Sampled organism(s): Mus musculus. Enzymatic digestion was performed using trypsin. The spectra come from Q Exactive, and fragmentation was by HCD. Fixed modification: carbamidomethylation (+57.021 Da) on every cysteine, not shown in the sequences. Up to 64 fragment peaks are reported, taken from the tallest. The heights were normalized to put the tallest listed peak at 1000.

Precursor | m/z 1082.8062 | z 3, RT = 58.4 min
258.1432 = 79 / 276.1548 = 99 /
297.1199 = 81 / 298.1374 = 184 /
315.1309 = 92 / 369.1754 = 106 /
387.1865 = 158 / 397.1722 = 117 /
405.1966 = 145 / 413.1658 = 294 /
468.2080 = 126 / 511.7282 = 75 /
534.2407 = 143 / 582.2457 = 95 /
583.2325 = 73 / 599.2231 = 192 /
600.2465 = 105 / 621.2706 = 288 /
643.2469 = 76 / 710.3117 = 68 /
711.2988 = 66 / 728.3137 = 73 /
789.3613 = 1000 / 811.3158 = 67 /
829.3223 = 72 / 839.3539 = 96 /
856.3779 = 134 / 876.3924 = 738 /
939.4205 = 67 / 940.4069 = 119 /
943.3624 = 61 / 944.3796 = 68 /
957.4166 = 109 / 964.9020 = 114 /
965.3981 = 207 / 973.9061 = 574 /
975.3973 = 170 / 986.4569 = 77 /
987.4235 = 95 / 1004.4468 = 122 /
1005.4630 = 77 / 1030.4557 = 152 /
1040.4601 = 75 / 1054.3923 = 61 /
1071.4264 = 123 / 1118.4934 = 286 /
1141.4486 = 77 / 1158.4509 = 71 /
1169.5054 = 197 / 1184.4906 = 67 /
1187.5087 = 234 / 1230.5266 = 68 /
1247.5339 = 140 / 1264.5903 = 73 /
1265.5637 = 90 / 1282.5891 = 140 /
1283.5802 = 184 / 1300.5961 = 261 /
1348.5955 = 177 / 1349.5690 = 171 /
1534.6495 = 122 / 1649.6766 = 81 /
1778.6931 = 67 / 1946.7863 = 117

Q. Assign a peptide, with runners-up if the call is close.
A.
- QADVADQQTTELPAEN(deam)GETENQSPASEEEK - confident, 98%

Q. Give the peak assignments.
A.
* 276.1548 = y2
* 405.1966 = y3
* 534.2407 = y4
* 621.2706 = y5
* 789.3613 = y7
* 876.3924 = y8
* 1004.4468 = y9
* 1118.4934 = y10
* 1247.5339 = y11
* 1348.5955 = y12
* 1534.6495 = y14
* 1649.6766 = y15
* 1778.6931 = y16
* 1946.7863 = y18
* 973.9061 = y18++
* 1030.4557 = y19++
* 315.1309 = b3
* 728.3137 = b7
* 856.3779 = b8
* 957.4166 = b9
* 1187.5087 = b11
* 1300.5961 = b12
* 258.1432 = y2-H2O
* 387.1865 = y3-H2O
* 987.4235 = y9-NH3
* 964.9020 = y18-H2O++
* 965.3981 = y18-NH3++
* 297.1199 = b3-H2O
* 397.1722 = b4-NH3
* 468.2080 = b5-NH3
* 582.2457 = b6-H2O
* 583.2325 = b6-NH3
* 710.3117 = b7-H2O
* 711.2988 = b7-NH3
* 839.3539 = b8-NH3
* 939.4205 = b9-H2O
* 940.4069 = b9-NH3
* 1040.4601 = b10-H2O
* 1169.5054 = b11-H2O
* 1282.5891 = b12-H2O
* 1283.5802 = b12-NH3
* 298.1374 = internal PAE
* 413.1658 = internal PAEN(deam)

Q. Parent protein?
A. Non-histone chromosomal protein HMG-14 (Hmgn1, P18608), residues 62 to 91.

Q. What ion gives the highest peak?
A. Identity of m/z 789.3613: y7 - the last 7 residues (PASEEEK), charge 1+.